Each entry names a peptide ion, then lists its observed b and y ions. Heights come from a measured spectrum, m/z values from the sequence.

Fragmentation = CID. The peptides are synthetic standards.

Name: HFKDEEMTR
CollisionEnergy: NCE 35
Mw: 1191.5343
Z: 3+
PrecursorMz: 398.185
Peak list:
175.119 | 193 = y1+;
204.107 | 30 = y3++;
207.118 | 11 = b3++;
264.632 | 291 = b4++;
276.167 | 439 = y2+;
285.135 | 215 = b2+;
329.153 | 134 = b5++;
333.150 | 33 = y5++;
393.674 | 52 = b6++;
407.207 | 699 = y3+;
413.230 | 61 = b3+;
454.711 | 232 = y7++;
459.195 | 105 = b7++;
509.719 | 42 = b8++;
528.245 | 999 = y8++;
528.257 | 999 = b4+;
536.250 | 468 = y4+;
657.299 | 45 = b5+;
665.292 | 126 = y5+;
780.319 | 177 = y6+;
786.342 | 23 = b6+;
908.414 | 6 = y7+;
917.382 | 3 = b7+

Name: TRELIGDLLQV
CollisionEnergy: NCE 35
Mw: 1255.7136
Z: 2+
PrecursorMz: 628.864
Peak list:
246.145 | 131 = y2+;
258.156 | 20 = b2+;
307.187 | 1 = b5++;
359.229 | 62 = y3+;
387.199 | 11 = b3+;
393.211 | 5 = b7++;
449.753 | 86 = b8++;
472.313 | 37 = y4+;
500.283 | 128 = b4+;
506.295 | 266 = b9++;
570.325 | 999 = b10++;
578.340 | 2 = y10++;
587.340 | 12 = y5+;
613.367 | 322 = b5+;
644.361 | 92 = y6+;
670.388 | 36 = b6+;
757.445 | 58 = y7+;
785.415 | 120 = b7+;
870.529 | 8 = y8+;
898.499 | 297 = b8+;
999.572 | 22 = y9+;
1011.583 | 493 = b9+;
1139.642 | 17 = b10+

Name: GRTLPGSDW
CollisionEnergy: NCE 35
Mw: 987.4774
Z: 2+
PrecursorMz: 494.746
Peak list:
205.097 | 172 = y1+;
214.130 | 10 = b2+;
263.161 | 1 = b5++;
315.178 | 7 = b3+;
320.124 | 157 = y2+;
335.188 | 2 = b7++;
392.701 | 41 = b8++;
407.156 | 16 = y3+;
428.262 | 999 = b4+;
464.178 | 21 = y4+;
466.235 | 4 = y8++;
525.314 | 34 = b5+;
561.230 | 894 = y5+;
582.336 | 40 = b6+;
669.368 | 211 = b7+;
674.314 | 10 = y6+;
775.362 | 14 = y7+;
784.395 | 452 = b8+

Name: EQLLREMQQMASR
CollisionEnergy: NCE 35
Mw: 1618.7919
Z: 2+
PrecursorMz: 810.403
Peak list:
258.108 | 16 = b2+;
262.151 | 15 = y2+;
333.188 | 26 = y3+;
371.193 | 20 = b3+;
385.214 | 2 = b6++;
450.734 | 5 = b7++;
464.229 | 47 = y4+;
484.277 | 10 = b4+;
490.718 | 11 = y8++;
514.763 | 2 = b8++;
568.769 | 31 = y9++;
578.793 | 37 = b9++;
592.287 | 60 = y5+;
625.311 | 52 = y10++;
640.378 | 67 = b5+;
644.313 | 21 = b10++;
681.853 | 64 = y11++;
720.346 | 63 = y6+;
723.347 | 31 = b12++;
745.882 | 999 = y12++;
769.420 | 89 = b6+;
851.386 | 153 = y7+;
900.461 | 65 = b7+;
980.429 | 224 = y8+;
1028.519 | 70 = b8+;
1136.530 | 7 = y9+;
1156.578 | 85 = b9+;
1249.614 | 2 = y10+;
1287.618 | 64 = b10+;
1358.656 | 54 = b11+;
1362.698 | 2 = y11+;
1445.688 | 88 = b12+;
1490.757 | 1 = y12+

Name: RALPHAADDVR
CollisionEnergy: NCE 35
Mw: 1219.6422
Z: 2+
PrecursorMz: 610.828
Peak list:
175.119 | 17 = y1+;
228.146 | 5 = b2+;
274.187 | 641 = y2+;
288.143 | 3 = y5++;
288.174 | 3 = b5++;
323.661 | 3 = y6++;
323.693 | 3 = b6++;
341.230 | 12 = b3+;
359.211 | 3 = b7++;
389.214 | 71 = y3+;
392.191 | 3 = y7++;
416.725 | 4 = b8++;
438.282 | 4 = b4+;
440.717 | 7 = y8++;
474.238 | 29 = b9++;
497.259 | 11 = y9++;
504.241 | 5 = y4+;
523.773 | 13 = b10++;
532.778 | 6 = y10++;
575.278 | 21 = y5+;
575.341 | 21 = b5+;
646.315 | 15 = y6+;
646.378 | 15 = b6+;
717.415 | 10 = b7+;
783.374 | 3 = y7+;
832.442 | 140 = b8+;
880.427 | 22 = y8+;
947.469 | 999 = b9+;
993.511 | 10 = y9+;
1046.538 | 27 = b10+;
1064.548 | 20 = y10+

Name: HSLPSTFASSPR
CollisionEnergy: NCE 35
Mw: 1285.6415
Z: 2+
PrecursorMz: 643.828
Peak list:
225.098 | 205 = b2+;
272.172 | 42 = y2+;
312.161 | 3 = b6++;
338.182 | 163 = b3+;
359.204 | 22 = y3+;
383.198 | 17 = y7++;
385.695 | 4 = b7++;
421.214 | 1 = b8++;
435.235 | 18 = b4+;
446.236 | 37 = y4+;
464.730 | 3 = b9++;
475.241 | 38 = y9++;
517.273 | 42 = y5+;
522.267 | 7 = b5+;
531.783 | 28 = y10++;
556.772 | 20 = b11++;
575.299 | 5 = y11++;
623.315 | 12 = b6+;
664.341 | 29 = y6+;
765.389 | 27 = y7+;
770.383 | 18 = b7+;
841.420 | 17 = b8+;
852.421 | 24 = y8+;
928.452 | 33 = b9+;
949.474 | 999 = y9+;
1015.484 | 42 = b10+;
1062.558 | 290 = y10+;
1149.590 | 158 = y11+

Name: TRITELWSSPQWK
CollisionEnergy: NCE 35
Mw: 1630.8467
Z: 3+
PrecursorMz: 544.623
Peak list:
167.100 | 1 = y2++;
186.124 | 5 = b3++;
231.129 | 12 = y3++;
236.648 | 2 = b4++;
258.156 | 30 = b2+;
279.655 | 192 = y4++;
301.169 | 27 = b5++;
323.171 | 64 = y5++;
333.192 | 89 = y2+;
357.711 | 186 = b6++;
366.687 | 219 = y6++;
371.240 | 21 = b3+;
450.751 | 932 = b7++;
459.727 | 594 = y7++;
461.251 | 70 = y3+;
472.288 | 80 = b4+;
494.267 | 692 = b8++;
516.269 | 444 = y8++;
537.783 | 153 = b9++;
558.303 | 544 = y4+;
580.790 | 23 = y9++;
586.309 | 30 = b10++;
601.330 | 230 = b5+;
631.314 | 22 = y10++;
645.336 | 470 = y5+;
650.338 | 159 = b11++;
687.856 | 53 = y11++;
714.414 | 610 = b6+;
732.367 | 999 = y6+;
743.378 | 725 = b12++;
765.907 | 18 = y12++;
900.494 | 207 = b7+;
918.447 | 115 = y7+;
987.526 | 37 = b8+;
1031.531 | 6 = y8+;
1074.558 | 22 = b9+;
1171.611 | 1 = b10+;
1299.669 | 2 = b11+

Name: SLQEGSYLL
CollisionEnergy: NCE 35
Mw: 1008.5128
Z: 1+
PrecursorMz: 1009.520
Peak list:
329.182 | 11 = b3+;
408.249 | 2 = y3+;
458.225 | 21 = b4+;
495.281 | 2 = y4+;
515.246 | 33 = b5+;
552.303 | 16 = y5+;
602.278 | 73 = b6+;
681.345 | 107 = y6+;
765.341 | 435 = b7+;
809.404 | 149 = y7+;
878.425 | 999 = b8+;
922.488 | 2 = y8+

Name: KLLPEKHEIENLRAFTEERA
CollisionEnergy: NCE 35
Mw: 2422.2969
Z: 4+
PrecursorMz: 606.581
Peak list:
188.103 | 1 = y3++;
237.158 | 15 = b6+++;
242.186 | 46 = b2+;
246.156 | 46 = y2+;
291.186 | 3 = b5++;
303.148 | 4 = y5++;
325.859 | 7 = b8+++;
327.170 | 23 = y8+++;
355.234 | 253 = b6++;
355.270 | 253 = b3+;
375.199 | 256 = y3+;
406.568 | 56 = b10+++;
412.201 | 9 = y7++;
423.763 | 32 = b7++;
445.893 | 7 = y11+++;
452.323 | 11 = b4+;
482.277 | 14 = b12+++;
483.588 | 11 = y12+++;
488.285 | 139 = b8++;
490.251 | 26 = y8++;
504.241 | 29 = y4+;
526.602 | 24 = y13+++;
534.310 | 49 = b13+++;
544.827 | 102 = b9++;
546.793 | 105 = y9++;
557.990 | 25 = b14+++;
581.366 | 215 = b5+;
607.012 | 1 = b15+++;
609.348 | 29 = b10++;
614.987 | 145 = y15+++;
640.695 | 23 = b16+++;
666.370 | 43 = b11++;
668.336 | 248 = y11++;
690.352 | 999 = y17+++;
709.461 | 258 = b6+;
722.912 | 89 = b12++;
724.878 | 641 = y12++;
752.357 | 34 = y6+;
778.757 | 33 = b19+++;
789.400 | 859 = y13++;
823.394 | 52 = y7+;
836.481 | 39 = b14++;
846.520 | 72 = b7+;
857.929 | 752 = y14++;
910.015 | 5 = b15++;
921.977 | 109 = y15++;
960.539 | 46 = b16++;
975.562 | 5 = b8+;
979.496 | 7 = y8+;
986.498 | 51 = y16++;
1035.024 | 215 = y17++;
1088.646 | 1 = b9+;
1089.581 | 3 = b18++;
1091.566 | 5 = y18++;
1092.580 | 2 = y9+;
1167.632 | 1 = b19++;
1206.623 | 2 = y10+;
1335.665 | 1 = y11+;
1577.792 | 1 = y13+

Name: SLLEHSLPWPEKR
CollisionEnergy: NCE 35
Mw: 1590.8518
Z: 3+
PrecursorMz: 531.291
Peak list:
152.111 | 2 = y2++;
175.119 | 91 = y1+;
201.123 | 91 = b2+;
265.158 | 145 = y4++;
303.214 | 424 = y2+;
314.207 | 35 = b3+;
334.174 | 3 = b6++;
358.198 | 17 = y5++;
390.716 | 7 = b7++;
406.724 | 224 = y6++;
432.257 | 65 = y3+;
439.243 | 95 = b8++;
443.250 | 23 = b4+;
463.266 | 25 = y7++;
506.782 | 85 = y8++;
529.309 | 1 = y4+;
532.282 | 1 = b9++;
575.312 | 233 = y9++;
580.309 | 74 = b5+;
639.833 | 301 = y10++;
645.330 | 27 = b11++;
667.341 | 41 = b6+;
696.375 | 999 = y11++;
709.377 | 3 = b12++;
715.389 | 57 = y5+;
752.917 | 18 = y12++;
780.425 | 184 = b7+;
812.441 | 133 = y6+;
877.478 | 35 = b8+;
925.525 | 14 = y7+;
1012.557 | 11 = y8+;
1063.557 | 60 = b9+;
1160.610 | 1 = b10+;
1289.652 | 5 = b11+

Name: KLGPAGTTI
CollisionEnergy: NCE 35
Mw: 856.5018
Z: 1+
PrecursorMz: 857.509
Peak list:
242.186 | 7 = b2+;
299.208 | 29 = b3+;
334.197 | 18 = y3+;
391.219 | 18 = y4+;
396.261 | 44 = b4+;
467.298 | 354 = b5+;
524.319 | 220 = b6+;
559.309 | 451 = y6+;
616.330 | 999 = y7+;
625.367 | 445 = b7+;
726.414 | 455 = b8+;
729.414 | 410 = y8+

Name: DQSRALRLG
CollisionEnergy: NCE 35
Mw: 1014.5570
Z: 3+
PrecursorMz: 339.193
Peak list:
173.116 | 1 = y3++;
189.123 | 6 = y2+;
229.658 | 4 = y4++;
244.093 | 135 = b2+;
244.117 | 135 = b4++;
265.176 | 15 = y5++;
279.635 | 7 = b5++;
331.125 | 5 = b3+;
336.177 | 1 = b6++;
343.227 | 17 = y6++;
345.224 | 33 = y3+;
386.743 | 999 = y7++;
414.228 | 5 = b7++;
450.772 | 34 = y8++;
458.309 | 19 = y4+;
487.226 | 3 = b4+;
529.346 | 20 = y5+;
558.263 | 2 = b5+;
671.347 | 1 = b6+;
685.447 | 1 = y6+

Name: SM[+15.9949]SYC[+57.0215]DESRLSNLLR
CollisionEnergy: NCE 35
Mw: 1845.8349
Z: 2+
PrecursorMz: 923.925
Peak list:
288.203 | 28 = y2+;
322.107 | 16 = b3+;
401.287 | 52 = y3+;
436.277 | 19 = y7++;
479.793 | 280 = y8++;
485.170 | 37 = b4+;
515.330 | 94 = y4+;
544.315 | 999 = y9++;
566.705 | 5 = b9++;
601.828 | 98 = y10++;
602.362 | 225 = y5+;
623.247 | 43 = b10++;
645.201 | 53 = b5+;
681.843 | 112 = y11++;
715.446 | 258 = y6+;
723.785 | 65 = b12++;
760.228 | 165 = b6+;
763.375 | 204 = y12++;
780.327 | 91 = b13++;
806.891 | 633 = y13++;
880.409 | 258 = y14++;
889.270 | 151 = b7+;
958.579 | 391 = y8+;
976.302 | 26 = b8+;
1087.622 | 512 = y9+;
1132.403 | 104 = b9+;
1202.649 | 37 = y10+;
1245.487 | 70 = b10+;
1332.520 | 44 = b11+;
1362.679 | 7 = y11+;
1446.562 | 43 = b12+;
1559.646 | 56 = b13+;
1612.775 | 17 = y13+;
1672.731 | 306 = b14+